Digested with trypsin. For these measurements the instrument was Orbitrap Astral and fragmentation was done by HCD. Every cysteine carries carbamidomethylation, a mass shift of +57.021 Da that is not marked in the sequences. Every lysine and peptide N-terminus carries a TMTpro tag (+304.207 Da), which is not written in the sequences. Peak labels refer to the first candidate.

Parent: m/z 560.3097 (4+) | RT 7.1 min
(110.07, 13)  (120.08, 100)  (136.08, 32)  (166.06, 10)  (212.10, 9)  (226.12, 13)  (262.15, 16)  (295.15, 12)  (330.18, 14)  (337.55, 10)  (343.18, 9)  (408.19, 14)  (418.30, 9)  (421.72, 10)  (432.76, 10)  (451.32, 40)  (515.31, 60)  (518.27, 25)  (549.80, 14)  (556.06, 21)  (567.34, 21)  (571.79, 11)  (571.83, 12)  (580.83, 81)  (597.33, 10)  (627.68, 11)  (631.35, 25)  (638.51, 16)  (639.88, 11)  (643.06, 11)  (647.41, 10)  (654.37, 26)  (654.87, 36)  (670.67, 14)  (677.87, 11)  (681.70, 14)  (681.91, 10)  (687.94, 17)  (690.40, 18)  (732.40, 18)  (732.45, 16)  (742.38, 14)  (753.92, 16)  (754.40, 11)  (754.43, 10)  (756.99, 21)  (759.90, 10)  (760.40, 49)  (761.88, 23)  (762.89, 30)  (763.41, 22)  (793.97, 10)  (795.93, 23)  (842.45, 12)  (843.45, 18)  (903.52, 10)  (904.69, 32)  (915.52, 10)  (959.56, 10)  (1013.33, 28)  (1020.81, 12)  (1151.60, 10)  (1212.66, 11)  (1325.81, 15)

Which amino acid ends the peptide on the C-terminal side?
R (arginine).

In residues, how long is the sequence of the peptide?
Residue count: 13.

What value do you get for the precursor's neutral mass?
2237.210 Da, i.e. (m/z − 1.00728) × 4.

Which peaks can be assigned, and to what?
262.15 is y2; 518.27 is y4; 631.35 is y5; 732.40 is y6; 515.31 is b3^2+; 580.83 is b4^2+; 654.37 is b5^2+; 753.92 is b7^2+; 842.45 is y7-H2O; 421.72 is y7-H2O^2+; 571.83 is b4-H2O^2+; 795.93 is b8-NH3^2+; 556.06 is precursor-NH3^4+; 120.08 is imm(F); 136.08 is imm(Y); 654.87 is b5^2+ 13C

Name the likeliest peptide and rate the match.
{"KYEMFAQTLQQSR": "99%"}

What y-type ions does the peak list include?
y2, y4, y5 and y6.